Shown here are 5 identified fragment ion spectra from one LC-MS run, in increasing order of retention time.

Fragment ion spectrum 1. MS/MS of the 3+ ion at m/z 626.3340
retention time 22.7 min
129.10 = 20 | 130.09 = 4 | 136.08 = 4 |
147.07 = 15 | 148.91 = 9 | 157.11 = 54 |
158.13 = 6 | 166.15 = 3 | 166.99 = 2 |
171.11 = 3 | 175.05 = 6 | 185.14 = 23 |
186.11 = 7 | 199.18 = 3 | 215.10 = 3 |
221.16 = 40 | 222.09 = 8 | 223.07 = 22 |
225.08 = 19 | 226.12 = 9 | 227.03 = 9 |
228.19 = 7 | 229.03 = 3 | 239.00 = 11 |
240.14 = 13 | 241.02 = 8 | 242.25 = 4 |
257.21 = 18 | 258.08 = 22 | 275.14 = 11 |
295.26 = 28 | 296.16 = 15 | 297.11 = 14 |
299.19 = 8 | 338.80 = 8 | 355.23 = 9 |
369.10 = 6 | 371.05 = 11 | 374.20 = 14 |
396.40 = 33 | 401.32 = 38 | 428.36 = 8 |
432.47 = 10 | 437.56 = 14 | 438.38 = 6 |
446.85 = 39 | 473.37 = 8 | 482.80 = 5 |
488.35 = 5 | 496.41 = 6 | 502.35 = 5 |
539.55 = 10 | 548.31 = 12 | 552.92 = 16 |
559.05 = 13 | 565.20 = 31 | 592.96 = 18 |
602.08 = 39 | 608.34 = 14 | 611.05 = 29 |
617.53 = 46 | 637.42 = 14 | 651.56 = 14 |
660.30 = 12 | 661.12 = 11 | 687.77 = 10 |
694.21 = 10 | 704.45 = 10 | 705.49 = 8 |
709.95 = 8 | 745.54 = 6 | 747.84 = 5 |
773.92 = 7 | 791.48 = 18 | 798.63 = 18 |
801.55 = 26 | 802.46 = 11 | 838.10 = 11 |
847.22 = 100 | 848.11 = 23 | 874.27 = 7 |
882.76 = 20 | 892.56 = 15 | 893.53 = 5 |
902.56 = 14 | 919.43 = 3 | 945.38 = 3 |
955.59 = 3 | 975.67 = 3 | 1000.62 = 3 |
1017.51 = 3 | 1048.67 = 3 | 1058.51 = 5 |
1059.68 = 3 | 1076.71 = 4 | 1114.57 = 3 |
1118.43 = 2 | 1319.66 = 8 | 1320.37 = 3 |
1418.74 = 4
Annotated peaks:
- y1 +K, 147.07
- y2 +Q, 275.14
- y3 +V, 374.20
- y4 +V, 473.37
- y7 +GSS, 704.45
- y8 +P, 801.55
- y8^2+, 401.32
- y9 +T, 902.56
- y10 +D, 1017.51
- y11^2+ +S, 552.92
- y13^3+ +PH, 446.85
- y14^2+ +R, 747.84
- y15^2+ +T, 798.63
- y16^2+ +P, 847.22
- y16^3+, 565.20
- y17^2+ +A, 882.76
- b2 +IA, 185.14
- b9, 975.67
- b9^2+, 488.35
- b10 +T, 1076.71
- y1-18, 129.10
- y2-18, 257.21
- y2-17, 258.08
- y16-18^2+, 838.10
- b10-18, 1058.51
- a2, 157.11
- a4, 355.23
- y8 isotope, 802.46
- b10-18 isotope, 1059.68
Ranked matches:
  IAPTRPHSDTPGSSVVQK - 99%
Calculated monoisotopic mass: 1875.9803 Da; Error: -0.1 ppm; Intensity explained: 42%; Bonds covered: 14 of 17; From protein: Hemerythrin HHE cation binding region (MSMEI_6051, I7GAB3); Taxon: Mycolicibacterium smegmatis

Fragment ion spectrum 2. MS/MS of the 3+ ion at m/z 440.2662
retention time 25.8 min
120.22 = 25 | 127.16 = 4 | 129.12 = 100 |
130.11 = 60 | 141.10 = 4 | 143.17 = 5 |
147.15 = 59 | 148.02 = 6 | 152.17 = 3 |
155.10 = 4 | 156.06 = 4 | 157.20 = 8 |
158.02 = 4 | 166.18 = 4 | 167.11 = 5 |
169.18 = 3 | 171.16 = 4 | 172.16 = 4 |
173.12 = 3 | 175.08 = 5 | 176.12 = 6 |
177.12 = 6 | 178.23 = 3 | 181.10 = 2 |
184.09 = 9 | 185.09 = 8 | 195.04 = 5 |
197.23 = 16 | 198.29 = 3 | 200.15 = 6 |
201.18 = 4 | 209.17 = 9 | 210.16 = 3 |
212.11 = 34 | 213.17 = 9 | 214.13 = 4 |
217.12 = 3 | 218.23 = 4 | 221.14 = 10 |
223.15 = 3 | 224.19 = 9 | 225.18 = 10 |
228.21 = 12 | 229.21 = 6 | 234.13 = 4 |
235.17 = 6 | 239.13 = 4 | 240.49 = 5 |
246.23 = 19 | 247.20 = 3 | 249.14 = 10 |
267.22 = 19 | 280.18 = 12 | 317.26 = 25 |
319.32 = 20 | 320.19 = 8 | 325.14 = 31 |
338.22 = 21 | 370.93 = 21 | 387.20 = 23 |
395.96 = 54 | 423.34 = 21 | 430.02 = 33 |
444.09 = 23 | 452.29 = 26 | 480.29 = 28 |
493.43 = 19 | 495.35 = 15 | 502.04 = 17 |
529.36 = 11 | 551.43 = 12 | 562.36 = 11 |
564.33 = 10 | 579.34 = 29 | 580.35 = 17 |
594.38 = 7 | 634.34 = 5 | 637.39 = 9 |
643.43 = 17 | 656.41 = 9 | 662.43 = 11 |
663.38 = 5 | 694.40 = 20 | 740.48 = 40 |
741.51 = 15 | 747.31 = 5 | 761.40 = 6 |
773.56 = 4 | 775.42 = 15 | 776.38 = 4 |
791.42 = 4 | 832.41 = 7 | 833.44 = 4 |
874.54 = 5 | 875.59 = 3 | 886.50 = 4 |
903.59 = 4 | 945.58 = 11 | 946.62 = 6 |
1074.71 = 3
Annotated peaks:
- y1 +K, 147.15
- y2 +V, 246.23
- y3 +A, 317.26
- y5 +IV, 529.36
- y6 +N, 643.43
- y7 +P, 740.48
- y7^2+, 370.93
- b3^2+ +KLA, 157.20
- b5 +EH, 579.34
- b7^2+ +PN, 395.96
- b8 +I, 903.59
- b8^2+, 452.29
- b9^2+ +V, 502.04
- y1-18, 129.12
- y2-18, 228.21
- b2-18, 224.19
- b2-17, 225.18
- b5-17, 562.36
- b8-17, 886.50
- y7 isotope, 741.51
Ranked matches:
  KLAEHPNIVAVK - 99%
Calculated monoisotopic mass: 1317.7769 Da; Error: -0.1 ppm; Intensity explained: 39%; Bonds covered: 8 of 11; From protein: 4-hydroxy-tetrahydrodipicolinate synthase (dapA, I7G0H6); Taxon: Mycolicibacterium smegmatis

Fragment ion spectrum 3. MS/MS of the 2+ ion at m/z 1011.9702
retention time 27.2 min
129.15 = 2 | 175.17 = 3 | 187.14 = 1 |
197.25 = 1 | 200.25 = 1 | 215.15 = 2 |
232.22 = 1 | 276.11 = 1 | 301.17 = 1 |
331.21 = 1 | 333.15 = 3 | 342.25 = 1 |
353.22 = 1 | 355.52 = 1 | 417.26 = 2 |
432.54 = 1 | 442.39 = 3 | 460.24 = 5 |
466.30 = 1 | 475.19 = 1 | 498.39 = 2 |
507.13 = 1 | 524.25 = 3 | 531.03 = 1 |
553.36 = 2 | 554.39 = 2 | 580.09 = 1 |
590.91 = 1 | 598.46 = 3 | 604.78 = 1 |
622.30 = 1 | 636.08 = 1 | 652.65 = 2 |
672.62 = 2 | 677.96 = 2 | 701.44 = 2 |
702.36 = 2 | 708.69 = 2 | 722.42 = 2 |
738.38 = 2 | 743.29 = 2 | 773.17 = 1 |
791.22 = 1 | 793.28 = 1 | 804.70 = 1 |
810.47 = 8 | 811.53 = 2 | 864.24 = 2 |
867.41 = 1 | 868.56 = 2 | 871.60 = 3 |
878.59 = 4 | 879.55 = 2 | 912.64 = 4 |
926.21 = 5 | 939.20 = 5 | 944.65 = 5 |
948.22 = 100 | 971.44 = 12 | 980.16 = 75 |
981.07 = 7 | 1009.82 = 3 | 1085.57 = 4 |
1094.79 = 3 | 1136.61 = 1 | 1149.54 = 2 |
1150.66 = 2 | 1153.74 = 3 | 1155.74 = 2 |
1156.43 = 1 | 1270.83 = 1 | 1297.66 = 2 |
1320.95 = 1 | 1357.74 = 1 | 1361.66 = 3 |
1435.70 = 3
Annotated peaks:
- y1 +R, 175.17
- y4 +TM(ox)T, 524.25
- b2 +IT, 215.15
- b4 +LN, 442.39
- b5 +R, 598.46
- b7 +PD, 810.47
- b7 isotope, 811.53
Ranked matches:
  ITLNRPDAANGM(ox)NDTM(ox)TR - 90%
Calculated monoisotopic mass: 2021.9259 Da; Error: -0.0 ppm; Intensity explained: 7%; Bonds covered: 6 of 17; From protein: Enoyl-CoA hydratase/isomerase (MSMEG_4299, A0R088); Taxon: Mycolicibacterium smegmatis

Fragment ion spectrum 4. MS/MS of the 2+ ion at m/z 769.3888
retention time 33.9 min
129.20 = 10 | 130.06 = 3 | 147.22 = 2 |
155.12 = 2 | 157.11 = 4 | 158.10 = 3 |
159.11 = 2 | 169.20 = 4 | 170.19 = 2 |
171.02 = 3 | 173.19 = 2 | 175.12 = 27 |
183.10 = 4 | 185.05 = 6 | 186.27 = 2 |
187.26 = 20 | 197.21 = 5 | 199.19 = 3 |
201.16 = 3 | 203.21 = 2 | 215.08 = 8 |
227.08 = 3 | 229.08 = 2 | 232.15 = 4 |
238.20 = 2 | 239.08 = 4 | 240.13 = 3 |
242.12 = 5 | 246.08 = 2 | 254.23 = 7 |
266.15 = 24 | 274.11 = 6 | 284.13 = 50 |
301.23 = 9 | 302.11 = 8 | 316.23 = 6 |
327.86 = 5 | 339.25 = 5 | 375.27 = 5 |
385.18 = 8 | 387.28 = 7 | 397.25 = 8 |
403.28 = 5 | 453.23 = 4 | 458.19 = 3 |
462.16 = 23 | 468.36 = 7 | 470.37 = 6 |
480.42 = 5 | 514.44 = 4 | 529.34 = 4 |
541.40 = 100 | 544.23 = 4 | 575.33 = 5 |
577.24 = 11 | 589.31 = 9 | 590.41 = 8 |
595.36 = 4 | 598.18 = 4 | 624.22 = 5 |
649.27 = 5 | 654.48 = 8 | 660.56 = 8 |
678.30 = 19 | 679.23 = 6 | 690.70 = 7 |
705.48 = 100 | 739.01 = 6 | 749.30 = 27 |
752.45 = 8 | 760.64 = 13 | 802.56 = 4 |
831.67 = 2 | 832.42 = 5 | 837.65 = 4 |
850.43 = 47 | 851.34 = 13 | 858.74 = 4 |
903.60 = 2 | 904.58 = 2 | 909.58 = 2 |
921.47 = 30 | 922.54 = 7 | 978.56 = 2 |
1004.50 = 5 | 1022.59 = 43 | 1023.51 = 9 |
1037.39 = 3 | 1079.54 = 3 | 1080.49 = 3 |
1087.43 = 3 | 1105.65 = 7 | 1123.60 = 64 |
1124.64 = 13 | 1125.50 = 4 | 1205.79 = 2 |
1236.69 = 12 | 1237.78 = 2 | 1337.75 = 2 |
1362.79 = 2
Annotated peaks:
- y1 +R, 175.12
- y4 +SAE, 462.16
- y5 +D, 577.24
- y6 +T, 678.30
- y7 +A, 749.30
- y8 +T, 850.43
- y9 +A, 921.47
- y10 +T, 1022.59
- y11 +T, 1123.60
- y12 +I, 1236.69
- y13 +T, 1337.75
- b2 +LS, 201.16
- y1-18, 157.11
- y10-18, 1004.50
- b2-18, 183.10
- b3-18, 284.13
- b4-18, 397.25
- a2, 173.19
- a3, 274.11
- a4, 387.28
- a6, 589.31
- parent-18^2+, 760.64
- y6 isotope, 679.23
- y8 isotope, 851.34
- y9 isotope, 922.54
- y10 isotope, 1023.51
- y11 isotope, 1124.64
- y12 isotope, 1237.78
Ranked matches:
  LSTITTATATDSAER - 99%
Calculated monoisotopic mass: 1536.7631 Da; Error: -0.1 ppm; Intensity explained: 46%; Bonds covered: 11 of 14; From protein: Phosphoglucosamine mutase (glmM, A0QSQ1); Taxon: Mycolicibacterium smegmatis

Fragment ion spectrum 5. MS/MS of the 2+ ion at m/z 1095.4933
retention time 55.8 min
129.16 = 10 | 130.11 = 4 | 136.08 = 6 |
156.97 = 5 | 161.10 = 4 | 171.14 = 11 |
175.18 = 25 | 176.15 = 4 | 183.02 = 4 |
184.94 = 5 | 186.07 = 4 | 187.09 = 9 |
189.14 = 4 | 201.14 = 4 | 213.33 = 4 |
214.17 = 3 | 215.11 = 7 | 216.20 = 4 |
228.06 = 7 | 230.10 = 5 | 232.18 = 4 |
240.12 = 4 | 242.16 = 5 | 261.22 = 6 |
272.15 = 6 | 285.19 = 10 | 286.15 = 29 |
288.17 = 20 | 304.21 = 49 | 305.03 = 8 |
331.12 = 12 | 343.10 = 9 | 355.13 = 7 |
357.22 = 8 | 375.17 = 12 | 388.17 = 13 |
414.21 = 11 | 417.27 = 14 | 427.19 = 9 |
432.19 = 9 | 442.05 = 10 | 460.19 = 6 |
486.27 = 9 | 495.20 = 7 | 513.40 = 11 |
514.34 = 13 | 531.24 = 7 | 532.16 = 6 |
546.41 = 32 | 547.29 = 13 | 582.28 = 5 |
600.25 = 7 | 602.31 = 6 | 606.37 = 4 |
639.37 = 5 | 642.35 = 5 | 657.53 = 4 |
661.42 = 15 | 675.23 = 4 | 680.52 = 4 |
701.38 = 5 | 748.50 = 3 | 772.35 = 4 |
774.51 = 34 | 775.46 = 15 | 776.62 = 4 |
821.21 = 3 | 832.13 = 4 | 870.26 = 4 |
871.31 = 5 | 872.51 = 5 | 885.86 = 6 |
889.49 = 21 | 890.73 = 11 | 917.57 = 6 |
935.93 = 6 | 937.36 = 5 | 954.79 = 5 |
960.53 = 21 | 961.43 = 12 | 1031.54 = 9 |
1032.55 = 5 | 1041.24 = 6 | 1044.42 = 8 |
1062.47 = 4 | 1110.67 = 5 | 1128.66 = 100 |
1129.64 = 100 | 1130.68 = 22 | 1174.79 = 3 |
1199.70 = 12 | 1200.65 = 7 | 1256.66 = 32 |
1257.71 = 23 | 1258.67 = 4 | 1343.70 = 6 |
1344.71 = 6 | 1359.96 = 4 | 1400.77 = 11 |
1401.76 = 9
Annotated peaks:
- y1 +R, 175.18
- y2 +I, 288.17
- y3 +E, 417.27
- y4 +E, 546.41
- y5 +D, 661.42
- y6 +L, 774.51
- y7 +D, 889.49
- y8 +A, 960.53
- y9 +A, 1031.54
- y10 +P, 1128.66
- y11 +A, 1199.70
- y12 +G, 1256.66
- y13 +S, 1343.70
- y14 +G, 1400.77
- b2 +TS, 189.14
- b3 +D, 304.21
- b5 +VG, 460.19
- b6 +A, 531.24
- b13, 1062.47
- y7-17, 872.51
- y10-18, 1110.67
- b2-18, 171.14
- b3-18, 286.15
- b6-18, 513.40
- b6-17, 514.34
- b9-18, 772.35
- b13-18, 1044.42
- a2, 161.10
- y4 isotope, 547.29
- y6 isotope, 775.46
- y8 isotope, 961.43
- y9 isotope, 1032.55
- y11 isotope, 1200.65
- y12 isotope, 1257.71
- y14 isotope, 1401.76
Ranked matches:
  TSDVGASGDGSGAPAADLDEEIR - 99%
Calculated monoisotopic mass: 2188.9720 Da; Error: +0.0 ppm; Intensity explained: 54%; Bonds covered: 18 of 22

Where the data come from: Sample origin: Mycolicibacterium smegmatis. Sample details: material: whole cells; medium: Middlebrook 7H9; time: mid-exponential phase (OD600 0.8); genotype: wild type. The digest was prepared with trypsin. These spectra were measured on Orbitrap Fusion. Fragments were measured at unit resolution, so match them within 0.5 m/z.